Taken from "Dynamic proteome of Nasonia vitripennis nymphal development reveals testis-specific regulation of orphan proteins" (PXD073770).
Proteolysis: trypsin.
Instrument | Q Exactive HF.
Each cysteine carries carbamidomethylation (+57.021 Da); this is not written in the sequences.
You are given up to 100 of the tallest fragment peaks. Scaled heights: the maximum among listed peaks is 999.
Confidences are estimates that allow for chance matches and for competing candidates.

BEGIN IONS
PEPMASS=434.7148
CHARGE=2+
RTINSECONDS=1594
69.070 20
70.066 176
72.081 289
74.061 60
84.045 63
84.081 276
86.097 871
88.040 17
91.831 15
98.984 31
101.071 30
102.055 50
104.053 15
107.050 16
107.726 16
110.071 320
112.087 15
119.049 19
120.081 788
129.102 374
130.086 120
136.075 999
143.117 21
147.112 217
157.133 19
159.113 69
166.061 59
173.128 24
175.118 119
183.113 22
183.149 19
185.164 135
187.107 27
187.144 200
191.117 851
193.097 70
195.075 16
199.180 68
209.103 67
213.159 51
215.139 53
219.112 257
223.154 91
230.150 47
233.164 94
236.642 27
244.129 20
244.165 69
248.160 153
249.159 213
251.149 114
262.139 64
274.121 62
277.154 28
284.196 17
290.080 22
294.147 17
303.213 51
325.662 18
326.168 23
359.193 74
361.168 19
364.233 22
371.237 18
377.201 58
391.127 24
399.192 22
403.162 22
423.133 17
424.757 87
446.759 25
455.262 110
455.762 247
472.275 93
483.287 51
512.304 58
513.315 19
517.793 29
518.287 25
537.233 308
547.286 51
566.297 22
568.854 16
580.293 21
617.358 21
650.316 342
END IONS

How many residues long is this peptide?
Peptide length = 7 residues.

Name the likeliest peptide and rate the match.
* AFICETK (confident)

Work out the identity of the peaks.
147.112 is y1 | 248.160 is y2 | 377.201 is y3 | 537.233 is y4 | 650.316 is y5 | 325.662 is y5(2+) | 399.192 is y6(2+) | 219.112 is b2 | 129.102 is y1-H2O | 130.086 is y1-NH3 | 230.150 is y2-H2O | 359.193 is y3-H2O | 191.117 is a2 | 274.121 is int(IC) | 290.080 is int(CE) | 391.127 is int(CET) | 403.162 is int(ICE) | 74.061 is Imm-T | 84.045 is Imm-E-H2O | 84.081 is Imm-K-NH3 | 86.097 is Imm-L/I | 102.055 is Imm-E | 120.081 is Imm-F